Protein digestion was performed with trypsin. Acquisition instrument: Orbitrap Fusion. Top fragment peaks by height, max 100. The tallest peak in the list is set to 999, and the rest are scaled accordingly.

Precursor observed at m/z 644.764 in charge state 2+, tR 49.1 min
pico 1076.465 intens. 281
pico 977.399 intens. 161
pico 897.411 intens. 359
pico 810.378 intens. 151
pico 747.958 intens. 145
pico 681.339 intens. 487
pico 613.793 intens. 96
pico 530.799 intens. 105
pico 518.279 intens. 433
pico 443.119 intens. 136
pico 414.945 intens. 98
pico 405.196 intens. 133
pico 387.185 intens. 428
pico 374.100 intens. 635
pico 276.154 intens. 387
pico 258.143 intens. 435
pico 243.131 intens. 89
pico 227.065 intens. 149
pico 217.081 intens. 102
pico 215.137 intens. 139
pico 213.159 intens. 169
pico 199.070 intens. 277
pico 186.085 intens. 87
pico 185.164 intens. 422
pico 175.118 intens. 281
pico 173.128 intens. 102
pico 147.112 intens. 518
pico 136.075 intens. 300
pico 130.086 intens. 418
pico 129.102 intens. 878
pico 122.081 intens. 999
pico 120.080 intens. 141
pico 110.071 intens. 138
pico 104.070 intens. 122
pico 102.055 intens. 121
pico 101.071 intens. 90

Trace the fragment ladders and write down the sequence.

The precursor sits at m/z 644.764 with charge 2+, so the neutral mass is 1287.513 Da.

Reading the y ions from the C-terminus, with water plus a proton (19.018) as the start:
y1 147.112: +128.094 = K
y2 276.154: +129.042 = E
y3 405.196: +129.042 = E
y4 518.279: +113.083 = L/I
y5 681.339: +163.060 = Y
y6 810.378: +129.039 = E
y7 897.411: +87.033 = S
What remains between the final y ion and the whole peptide (MH+)? 391.11 = a stretch of undetermined residues

That gives [391.11]SEYLEEK; these steps do not settle the rest. L stands for leucine or isoleucine, which have the same mass.

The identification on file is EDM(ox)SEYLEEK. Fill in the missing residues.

EDM(ox) weighs 391.105, for the gap of 391.11.
The whole peptide comes to 1287.518 Da, against 1287.513 measured.

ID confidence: confident
Identified fragments: 102.06 -> a1 | 129.10 -> y1-H2O | 130.09 -> y1-NH3 | 136.08 -> imm(Y) | 147.11 -> y1 | 215.14 -> int LE-CO | 217.08 -> a2 | 227.07 -> b2-H2O | 243.13 -> int LE | 258.14 -> y2-H2O | 276.15 -> y2 | 374.10 -> b3-H2O | 387.19 -> y3-H2O | 405.20 -> y3 | 518.28 -> y4 | 681.34 -> y5 | 810.38 -> y6 | 897.41 -> y7